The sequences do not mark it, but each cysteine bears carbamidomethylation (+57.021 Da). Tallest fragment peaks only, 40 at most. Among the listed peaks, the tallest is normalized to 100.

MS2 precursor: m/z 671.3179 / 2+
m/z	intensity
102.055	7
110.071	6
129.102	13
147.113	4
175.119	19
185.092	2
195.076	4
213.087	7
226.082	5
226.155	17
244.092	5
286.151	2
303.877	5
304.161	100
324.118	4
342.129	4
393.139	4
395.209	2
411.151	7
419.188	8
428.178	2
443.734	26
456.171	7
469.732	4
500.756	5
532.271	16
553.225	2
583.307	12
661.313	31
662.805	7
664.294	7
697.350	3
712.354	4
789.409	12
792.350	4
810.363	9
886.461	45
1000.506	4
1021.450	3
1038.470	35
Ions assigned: [(175.12, "y1+ +R"), (304.16, "y2+ +E"), (419.19, "y3+ +D"), (532.27, "y4+ +L"), (661.31, "y5+ +E"), (789.41, "y6+ +K"), (395.21, "y6++"), (886.46, "y7+ +P"), (443.73, "y7++"), (1000.51, "y8+ +N"), (500.76, "y8++"), (213.09, "b2+ +[Gln->pyro-Glu]-QT"), (342.13, "b3+ +E"), (456.17, "b4+ +N"), (553.23, "b5+ +P"), (810.36, "b7+ +KE"), (1038.47, "b9+ +LD"), (286.15, "y2-H2O+"), (195.08, "b2-H2O+"), (324.12, "b3-H2O+"), (664.29, "b6-NH3+"), (792.35, "b7-H2O+"), (1021.45, "b9-NH3+"), (185.09, "a2+"), (428.18, "a4+"), (662.81, "prec-NH3++"), (226.08, "internal EN-H2O"), (226.16, "internal PK"), (244.09, "internal EN"), (583.31, "internal PKELD"), (712.35, "internal PKELDE"), (102.06, "immonium E")]
Best candidate: [Gln->pyro-Glu]-QTENPKELDER (prob. 0.99)
Formula: C55H88N16O23 | Mass error: +0.3 ppm | Share of listed intensity explained: 90% | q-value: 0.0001 | Protein: Dystrophin (DMD, P11532) | Protein positions: 1534-1544 | Species: Homo sapiens | Measured neutral mass: 1340.621 Da | Order not fixed by the main ion series: Q1-T2

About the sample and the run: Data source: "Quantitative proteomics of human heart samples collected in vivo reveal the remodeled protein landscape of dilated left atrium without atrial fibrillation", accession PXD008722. The sample material stems from Homo sapiens. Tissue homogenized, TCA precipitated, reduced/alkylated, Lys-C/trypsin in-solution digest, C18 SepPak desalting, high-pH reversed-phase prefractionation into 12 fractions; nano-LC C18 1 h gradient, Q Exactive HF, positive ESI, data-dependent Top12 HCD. Sample details: material: right atrium biopsy; clinical group: mitral valve regurgitation; fraction: 5. The protease used was trypsin. MS2 fragmentation method: HCD.